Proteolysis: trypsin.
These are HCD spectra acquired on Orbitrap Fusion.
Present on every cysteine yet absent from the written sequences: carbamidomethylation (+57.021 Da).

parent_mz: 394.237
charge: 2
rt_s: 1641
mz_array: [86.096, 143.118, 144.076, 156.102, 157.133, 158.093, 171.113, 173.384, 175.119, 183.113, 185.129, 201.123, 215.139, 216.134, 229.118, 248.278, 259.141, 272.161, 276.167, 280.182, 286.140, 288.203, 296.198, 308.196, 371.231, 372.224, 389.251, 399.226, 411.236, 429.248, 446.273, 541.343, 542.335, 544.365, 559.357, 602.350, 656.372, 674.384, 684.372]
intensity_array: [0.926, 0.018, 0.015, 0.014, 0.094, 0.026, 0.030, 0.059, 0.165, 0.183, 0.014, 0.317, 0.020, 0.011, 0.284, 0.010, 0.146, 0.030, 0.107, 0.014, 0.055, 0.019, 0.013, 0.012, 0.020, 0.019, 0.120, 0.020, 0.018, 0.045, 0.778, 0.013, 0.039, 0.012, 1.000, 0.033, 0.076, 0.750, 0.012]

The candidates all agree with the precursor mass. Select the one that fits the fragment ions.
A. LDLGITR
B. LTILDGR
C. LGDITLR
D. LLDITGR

A (LDLGITR).

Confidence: 98%
Ion assignments: 86.096: immonium L/I, 143.118: internal LG-28, 158.093: y1-17, 171.113: internal LG, 175.119: y1, 201.123: a2, 215.139: internal IT, 229.118: b2, 259.141: y2-17, 272.161: internal GIT, 276.167: y2, 280.182: y5^2+, 286.140: internal DLG, 371.231: a4, 372.224: y3-17, 389.251: y3, 399.226: b4, 429.248: y4-17, 446.273: y4, 541.343: y5-18, 542.335: y5-17, 559.357: y5, 656.372: y6-18, 674.384: y6